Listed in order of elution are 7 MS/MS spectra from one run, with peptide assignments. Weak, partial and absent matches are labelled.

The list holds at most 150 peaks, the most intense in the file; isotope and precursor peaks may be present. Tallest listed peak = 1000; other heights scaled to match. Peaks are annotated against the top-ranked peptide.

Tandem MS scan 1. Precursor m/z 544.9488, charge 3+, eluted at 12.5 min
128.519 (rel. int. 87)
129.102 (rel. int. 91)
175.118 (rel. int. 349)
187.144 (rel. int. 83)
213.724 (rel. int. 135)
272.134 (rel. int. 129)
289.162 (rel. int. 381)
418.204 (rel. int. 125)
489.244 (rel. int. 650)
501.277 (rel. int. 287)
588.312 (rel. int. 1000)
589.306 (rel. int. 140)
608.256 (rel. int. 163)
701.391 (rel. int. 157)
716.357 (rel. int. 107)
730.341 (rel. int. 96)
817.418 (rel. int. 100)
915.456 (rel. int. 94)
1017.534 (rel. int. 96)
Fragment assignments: 175.118 = y1 +R, 289.162 = y2 +N, 418.204 = y3 +E, 489.244 = y4 +A, 588.312 = y5 +V, 701.391 = y6 +L, 730.341 = b7, 272.134 = y2-NH3
Assignment: ASKRDDGTTLVAENR
Confidence in the match: very strong

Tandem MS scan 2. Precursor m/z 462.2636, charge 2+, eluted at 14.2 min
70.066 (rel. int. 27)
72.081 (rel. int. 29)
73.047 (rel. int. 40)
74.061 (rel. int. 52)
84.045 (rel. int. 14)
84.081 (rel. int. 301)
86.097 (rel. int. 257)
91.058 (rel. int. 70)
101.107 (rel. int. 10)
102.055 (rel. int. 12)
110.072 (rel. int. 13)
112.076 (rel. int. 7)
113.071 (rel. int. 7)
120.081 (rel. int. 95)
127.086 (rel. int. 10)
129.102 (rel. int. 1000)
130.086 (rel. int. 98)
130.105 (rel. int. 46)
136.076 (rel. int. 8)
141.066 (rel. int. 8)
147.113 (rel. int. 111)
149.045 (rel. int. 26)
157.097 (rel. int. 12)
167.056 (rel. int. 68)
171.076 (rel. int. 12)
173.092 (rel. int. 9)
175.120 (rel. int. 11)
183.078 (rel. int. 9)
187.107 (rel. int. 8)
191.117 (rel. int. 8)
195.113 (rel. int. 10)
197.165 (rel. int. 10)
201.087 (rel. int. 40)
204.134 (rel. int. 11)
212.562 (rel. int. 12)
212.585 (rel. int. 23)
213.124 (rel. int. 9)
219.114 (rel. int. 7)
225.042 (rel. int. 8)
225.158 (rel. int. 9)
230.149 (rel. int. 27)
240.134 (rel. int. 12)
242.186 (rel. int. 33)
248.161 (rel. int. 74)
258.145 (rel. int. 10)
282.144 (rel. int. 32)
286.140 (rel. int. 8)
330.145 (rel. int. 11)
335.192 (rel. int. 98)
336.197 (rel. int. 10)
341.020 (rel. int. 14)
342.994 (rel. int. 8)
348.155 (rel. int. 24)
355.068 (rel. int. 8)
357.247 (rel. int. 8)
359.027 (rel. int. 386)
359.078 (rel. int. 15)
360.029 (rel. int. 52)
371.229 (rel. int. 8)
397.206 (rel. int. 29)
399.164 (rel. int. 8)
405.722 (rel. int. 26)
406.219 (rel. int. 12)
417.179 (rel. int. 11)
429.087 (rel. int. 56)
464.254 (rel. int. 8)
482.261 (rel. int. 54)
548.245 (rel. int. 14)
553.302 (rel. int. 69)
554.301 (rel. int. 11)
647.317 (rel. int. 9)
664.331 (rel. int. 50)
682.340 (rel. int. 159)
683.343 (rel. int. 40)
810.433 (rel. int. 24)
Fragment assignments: 147.113 = y1 +K, 553.302 = y5, 682.340 = y6 +E, 810.433 = y7 +K, 405.722 = y7 2+, 242.186 = b2 +LK, 371.229 = b3 +E, 129.102 = y1-H2O, 130.086 = y1-NH3, 664.331 = y6-H2O, 397.206 = y7-NH3 2+, 225.158 = b2-NH3, 72.081 = imm. V, 84.045 = imm. E-H2O, 84.081 = imm. K-NH3, 86.097 = imm. L/I, 101.107 = imm. K, 102.055 = imm. E, 136.076 = imm. Y, 130.105 = y1-H2O isotope, 554.301 = y5 isotope, 683.343 = y6 isotope
Assignment: LKEVSGYK
Confidence in the match: moderate

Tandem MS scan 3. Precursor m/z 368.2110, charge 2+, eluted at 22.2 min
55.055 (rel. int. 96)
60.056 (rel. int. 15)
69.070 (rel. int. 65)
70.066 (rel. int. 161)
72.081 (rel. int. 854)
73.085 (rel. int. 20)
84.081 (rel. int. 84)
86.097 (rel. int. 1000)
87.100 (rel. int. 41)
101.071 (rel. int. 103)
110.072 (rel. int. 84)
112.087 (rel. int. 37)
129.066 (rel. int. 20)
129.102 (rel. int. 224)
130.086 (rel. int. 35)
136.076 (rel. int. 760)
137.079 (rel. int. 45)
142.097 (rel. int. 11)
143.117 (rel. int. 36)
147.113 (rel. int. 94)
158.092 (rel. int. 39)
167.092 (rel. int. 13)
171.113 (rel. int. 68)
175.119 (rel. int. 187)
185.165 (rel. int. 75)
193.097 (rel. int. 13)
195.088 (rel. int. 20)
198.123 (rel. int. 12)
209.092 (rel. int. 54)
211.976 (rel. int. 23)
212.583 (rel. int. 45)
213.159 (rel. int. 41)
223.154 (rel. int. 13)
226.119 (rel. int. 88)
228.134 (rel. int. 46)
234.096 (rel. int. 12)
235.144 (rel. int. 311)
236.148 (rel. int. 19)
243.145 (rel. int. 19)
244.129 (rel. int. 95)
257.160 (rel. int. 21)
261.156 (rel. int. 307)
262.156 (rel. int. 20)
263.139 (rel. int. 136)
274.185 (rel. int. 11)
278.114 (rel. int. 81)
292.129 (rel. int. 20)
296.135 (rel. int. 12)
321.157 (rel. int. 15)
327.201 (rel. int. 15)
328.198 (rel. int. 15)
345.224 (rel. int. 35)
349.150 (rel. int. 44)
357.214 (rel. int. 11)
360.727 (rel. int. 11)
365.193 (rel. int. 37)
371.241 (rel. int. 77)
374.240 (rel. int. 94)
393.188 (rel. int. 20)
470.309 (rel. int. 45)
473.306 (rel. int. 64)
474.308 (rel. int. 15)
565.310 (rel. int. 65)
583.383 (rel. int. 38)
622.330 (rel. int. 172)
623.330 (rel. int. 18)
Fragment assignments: 175.119 = y1 +R, 274.185 = y2 +V, 345.224 = y3 +A, 565.310 = y5 +GY, 622.330 = y6 +G, 171.113 = b2 +IG, 228.134 = b3 +G, 158.092 = y1-NH3, 257.160 = y2-NH3, 328.198 = y3-NH3, 143.117 = a2, 278.114 = GGY internal, 292.129 = GYA internal, 349.150 = GGYA internal, 72.081 = imm. V, 86.097 = imm. L/I, 112.087 = imm. R-NH3, 136.076 = imm. Y, 73.085 = imm. V isotope, 87.100 = imm. L/I isotope, 137.079 = imm. Y isotope, 623.330 = y6 isotope
Assignment: IGGYAVR
Confidence in the match: strong

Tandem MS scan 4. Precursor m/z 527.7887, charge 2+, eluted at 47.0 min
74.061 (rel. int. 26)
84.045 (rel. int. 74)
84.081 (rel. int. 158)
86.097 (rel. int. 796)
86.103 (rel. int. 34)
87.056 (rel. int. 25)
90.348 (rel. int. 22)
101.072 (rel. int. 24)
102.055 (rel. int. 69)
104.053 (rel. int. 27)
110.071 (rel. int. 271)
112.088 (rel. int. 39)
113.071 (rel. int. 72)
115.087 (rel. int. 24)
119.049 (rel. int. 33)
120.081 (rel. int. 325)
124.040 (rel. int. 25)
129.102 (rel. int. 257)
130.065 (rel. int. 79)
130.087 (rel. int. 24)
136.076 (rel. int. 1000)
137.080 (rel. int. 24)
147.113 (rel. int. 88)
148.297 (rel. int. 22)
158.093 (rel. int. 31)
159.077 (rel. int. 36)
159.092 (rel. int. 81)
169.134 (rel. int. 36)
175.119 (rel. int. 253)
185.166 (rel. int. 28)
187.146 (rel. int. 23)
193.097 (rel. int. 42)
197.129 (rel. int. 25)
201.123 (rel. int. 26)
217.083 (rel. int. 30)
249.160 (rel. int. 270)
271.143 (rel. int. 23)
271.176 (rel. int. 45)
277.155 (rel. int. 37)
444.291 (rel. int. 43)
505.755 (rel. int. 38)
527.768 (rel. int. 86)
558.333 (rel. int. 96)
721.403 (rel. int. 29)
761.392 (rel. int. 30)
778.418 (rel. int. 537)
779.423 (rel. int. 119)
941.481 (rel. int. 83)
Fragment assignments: 175.119 = y1 +R, 444.291 = y4 +GVI, 558.333 = y5 +N, 721.403 = y6 +Y, 778.418 = y7 +G, 941.481 = y8 +Y, 277.155 = b2 +LY, 158.093 = y1-NH3, 271.176 = y2-NH3, 761.392 = y7-NH3, 249.160 = a2, 86.097 = imm. L/I, 87.056 = imm. N, 112.088 = imm. R-NH3, 136.076 = imm. Y, 137.080 = imm. Y isotope, 779.423 = y7 isotope
Assignment: LYGYNGVIR
Confidence in the match: very strong

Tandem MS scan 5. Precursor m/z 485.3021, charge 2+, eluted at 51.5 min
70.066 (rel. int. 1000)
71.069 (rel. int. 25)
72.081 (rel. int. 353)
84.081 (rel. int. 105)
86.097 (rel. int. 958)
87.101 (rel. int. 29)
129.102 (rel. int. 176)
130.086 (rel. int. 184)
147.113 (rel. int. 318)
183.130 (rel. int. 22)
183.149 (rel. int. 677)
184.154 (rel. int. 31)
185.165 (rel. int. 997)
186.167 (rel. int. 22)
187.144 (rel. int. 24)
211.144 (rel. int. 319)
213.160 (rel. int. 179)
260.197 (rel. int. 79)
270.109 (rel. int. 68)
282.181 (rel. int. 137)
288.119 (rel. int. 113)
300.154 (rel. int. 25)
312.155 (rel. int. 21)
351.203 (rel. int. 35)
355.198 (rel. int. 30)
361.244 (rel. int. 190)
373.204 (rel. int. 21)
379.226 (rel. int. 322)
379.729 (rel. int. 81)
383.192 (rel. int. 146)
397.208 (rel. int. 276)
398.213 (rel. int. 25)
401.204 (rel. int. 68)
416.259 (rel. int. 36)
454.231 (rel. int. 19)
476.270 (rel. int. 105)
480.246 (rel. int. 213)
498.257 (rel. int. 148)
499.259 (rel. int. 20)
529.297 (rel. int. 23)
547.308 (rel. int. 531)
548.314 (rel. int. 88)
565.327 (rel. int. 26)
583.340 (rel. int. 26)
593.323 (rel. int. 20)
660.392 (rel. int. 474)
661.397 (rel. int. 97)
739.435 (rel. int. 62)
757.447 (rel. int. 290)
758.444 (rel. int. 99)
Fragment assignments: -
Assignment: no reliable match

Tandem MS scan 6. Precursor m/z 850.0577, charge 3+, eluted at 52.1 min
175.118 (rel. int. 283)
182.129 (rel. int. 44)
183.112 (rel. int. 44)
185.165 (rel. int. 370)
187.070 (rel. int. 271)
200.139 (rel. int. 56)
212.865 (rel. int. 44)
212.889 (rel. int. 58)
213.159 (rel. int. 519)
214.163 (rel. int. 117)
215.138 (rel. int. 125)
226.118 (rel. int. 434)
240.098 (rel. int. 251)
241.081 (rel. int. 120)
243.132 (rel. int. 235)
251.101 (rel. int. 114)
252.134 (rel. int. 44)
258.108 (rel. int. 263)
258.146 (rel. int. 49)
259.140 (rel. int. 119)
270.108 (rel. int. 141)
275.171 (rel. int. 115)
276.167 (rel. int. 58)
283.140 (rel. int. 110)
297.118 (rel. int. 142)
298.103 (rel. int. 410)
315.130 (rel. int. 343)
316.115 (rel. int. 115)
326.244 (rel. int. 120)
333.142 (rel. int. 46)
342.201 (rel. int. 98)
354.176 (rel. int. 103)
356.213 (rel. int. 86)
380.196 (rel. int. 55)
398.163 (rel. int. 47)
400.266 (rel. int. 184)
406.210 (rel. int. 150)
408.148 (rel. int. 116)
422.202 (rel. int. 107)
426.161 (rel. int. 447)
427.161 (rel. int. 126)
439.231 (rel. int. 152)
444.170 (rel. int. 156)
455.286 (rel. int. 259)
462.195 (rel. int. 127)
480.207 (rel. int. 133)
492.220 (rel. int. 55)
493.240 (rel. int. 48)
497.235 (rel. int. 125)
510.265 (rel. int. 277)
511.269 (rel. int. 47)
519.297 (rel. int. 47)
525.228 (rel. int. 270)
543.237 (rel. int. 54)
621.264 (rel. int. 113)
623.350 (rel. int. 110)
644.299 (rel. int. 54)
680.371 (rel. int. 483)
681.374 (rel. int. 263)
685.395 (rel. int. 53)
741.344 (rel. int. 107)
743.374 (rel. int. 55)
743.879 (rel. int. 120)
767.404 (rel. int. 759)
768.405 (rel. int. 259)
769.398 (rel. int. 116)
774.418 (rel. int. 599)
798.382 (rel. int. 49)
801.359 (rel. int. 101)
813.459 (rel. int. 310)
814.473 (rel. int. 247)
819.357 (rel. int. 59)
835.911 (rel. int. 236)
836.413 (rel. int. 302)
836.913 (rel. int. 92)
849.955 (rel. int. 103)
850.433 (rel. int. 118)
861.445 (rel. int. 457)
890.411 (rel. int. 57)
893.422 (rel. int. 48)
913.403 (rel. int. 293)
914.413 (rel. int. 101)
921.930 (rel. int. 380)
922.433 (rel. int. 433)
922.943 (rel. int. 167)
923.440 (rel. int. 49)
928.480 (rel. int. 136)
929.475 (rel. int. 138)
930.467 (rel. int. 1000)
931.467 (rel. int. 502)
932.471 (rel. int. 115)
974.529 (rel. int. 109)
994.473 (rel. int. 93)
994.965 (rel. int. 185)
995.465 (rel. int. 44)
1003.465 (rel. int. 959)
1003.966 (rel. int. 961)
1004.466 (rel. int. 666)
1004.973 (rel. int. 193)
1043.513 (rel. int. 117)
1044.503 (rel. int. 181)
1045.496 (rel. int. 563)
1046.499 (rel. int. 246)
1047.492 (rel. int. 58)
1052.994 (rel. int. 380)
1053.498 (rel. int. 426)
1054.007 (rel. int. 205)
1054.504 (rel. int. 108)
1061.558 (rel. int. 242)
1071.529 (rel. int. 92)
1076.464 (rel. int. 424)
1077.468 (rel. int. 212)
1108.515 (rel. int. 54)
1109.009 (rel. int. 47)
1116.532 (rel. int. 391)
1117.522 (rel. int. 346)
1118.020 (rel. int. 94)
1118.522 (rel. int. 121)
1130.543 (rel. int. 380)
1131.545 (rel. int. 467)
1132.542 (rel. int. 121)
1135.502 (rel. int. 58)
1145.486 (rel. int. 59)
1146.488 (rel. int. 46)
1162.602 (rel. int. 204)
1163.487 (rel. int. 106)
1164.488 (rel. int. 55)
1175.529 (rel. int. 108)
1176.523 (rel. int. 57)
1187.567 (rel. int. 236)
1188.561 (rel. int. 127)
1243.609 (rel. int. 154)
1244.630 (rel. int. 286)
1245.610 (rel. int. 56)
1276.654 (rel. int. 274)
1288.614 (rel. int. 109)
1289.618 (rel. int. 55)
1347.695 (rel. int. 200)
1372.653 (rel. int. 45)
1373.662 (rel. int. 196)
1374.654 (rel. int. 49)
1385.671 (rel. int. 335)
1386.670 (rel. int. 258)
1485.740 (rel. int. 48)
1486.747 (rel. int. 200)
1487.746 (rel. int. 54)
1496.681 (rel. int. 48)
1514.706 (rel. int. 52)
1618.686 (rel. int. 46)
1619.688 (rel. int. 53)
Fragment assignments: 175.118 = y1 +R, 276.167 = y2 +T, 439.231 = y3 +Y, 510.265 = y4 +A, 623.350 = y5 +L, 680.371 = y6 +G, 767.404 = y7 +S, 930.467 = y8 +Y, 1045.496 = y9 +D, 1116.532 = y10 +A, 1187.567 = y11 +A, 1288.614 = y12 +T, 1385.671 = y13 +P, 1514.706 = y14 +E, 835.911 = y15 2+ +R, 893.422 = y16 2+ +D, 921.930 = y17 2+ +G, 1003.465 = y18 2+ +Y, 1052.994 = y19 2+ +V, 1117.522 = y20 2+ +E, 187.070 = b2 +EG, 315.130 = b3 +Q, 444.170 = b4 +E, 543.237 = b5 +V, 1163.487 = b10, 1618.686 = b15, 259.140 = y2-NH3, 422.202 = y3-NH3, 493.240 = y4-NH3, 1496.681 = y14-H2O, 994.473 = y18-H2O 2+, 994.965 = y18-NH3 2+, 1108.515 = y20-H2O 2+, 297.118 = b3-H2O, 298.103 = b3-NH3, 426.161 = b4-H2O, 525.228 = b5-H2O, 1145.486 = b10-H2O, 1135.502 = a10, 240.098 = QE-H2O internal, 251.101 = YS internal, 258.108 = QE internal, 258.146 = SGL internal, 492.220 = YGDR internal, 427.161 = b4-H2O isotope, 511.269 = y4 isotope, 681.374 = y6 isotope, 768.405 = y7 isotope, 836.413 = y15 2+ isotope, 836.913 = y15 2+ 2nd isotope, 922.433 = y17 2+ isotope, 922.943 = y17 2+ 2nd isotope, 923.440 = y17 2+ 3rd isotope, 931.467 = y8 isotope, 932.471 = y8 2nd isotope, 995.465 = y18-NH3 2+ isotope, 1003.966 = y18 2+ isotope, 1004.466 = y18 2+ 2nd isotope, 1004.973 = y18 2+ 3rd isotope, 1046.499 = y9 isotope, 1053.498 = y19 2+ isotope, 1054.007 = y19 2+ 2nd isotope, 1054.504 = y19 2+ 3rd isotope, 1109.009 = y20-H2O 2+ isotope, 1118.020 = y20 2+ isotope, 1118.522 = y20 2+ 2nd isotope, 1146.488 = b10-H2O isotope, 1164.488 = b10 isotope, 1188.561 = y11 isotope, 1289.618 = y12 isotope, 1386.670 = y13 isotope, 1619.688 = b15 isotope
Assignment: EGQEVYGDREPTAADYSGLAYTR
Confidence in the match: very strong

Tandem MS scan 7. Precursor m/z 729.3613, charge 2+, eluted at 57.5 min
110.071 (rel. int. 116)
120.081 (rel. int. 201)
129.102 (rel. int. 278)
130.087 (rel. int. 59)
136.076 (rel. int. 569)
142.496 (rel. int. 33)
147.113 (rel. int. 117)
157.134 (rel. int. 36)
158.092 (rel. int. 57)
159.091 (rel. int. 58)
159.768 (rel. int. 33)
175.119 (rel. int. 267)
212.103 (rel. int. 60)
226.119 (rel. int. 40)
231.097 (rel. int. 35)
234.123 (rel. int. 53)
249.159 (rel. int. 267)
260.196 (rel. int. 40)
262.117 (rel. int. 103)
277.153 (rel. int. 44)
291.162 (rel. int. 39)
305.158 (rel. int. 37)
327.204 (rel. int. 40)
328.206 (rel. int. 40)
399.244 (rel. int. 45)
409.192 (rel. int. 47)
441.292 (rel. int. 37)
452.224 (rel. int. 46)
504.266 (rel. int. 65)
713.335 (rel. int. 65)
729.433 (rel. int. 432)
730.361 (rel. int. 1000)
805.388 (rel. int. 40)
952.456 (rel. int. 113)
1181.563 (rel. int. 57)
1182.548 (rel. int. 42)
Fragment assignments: 147.113 = y1 +K, 260.196 = y2 +L, 504.266 = y4 +DE, 805.388 = y7 +ATE, 952.456 = y8 +F, 1181.563 = y11 +GTA, 277.153 = b2 +IY, 129.102 = y1-H2O, 130.087 = y1-NH3, 249.159 = a2, 231.097 = TE internal, 120.081 = imm. F, 136.076 = imm. Y
Assignment: IYGTAFATEDELK
Confidence in the match: strong

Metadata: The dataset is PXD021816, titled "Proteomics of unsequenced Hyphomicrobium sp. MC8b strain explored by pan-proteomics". Species: Hyphomicrobium sp. MC8b. Sample conditions: strain: MC8b; material: cells; medium: mineral minimal medium; time: exponential phase; genome: PRJEB40967. The proteins were cleaved with trypsin. Instrument used: Q Exactive HF.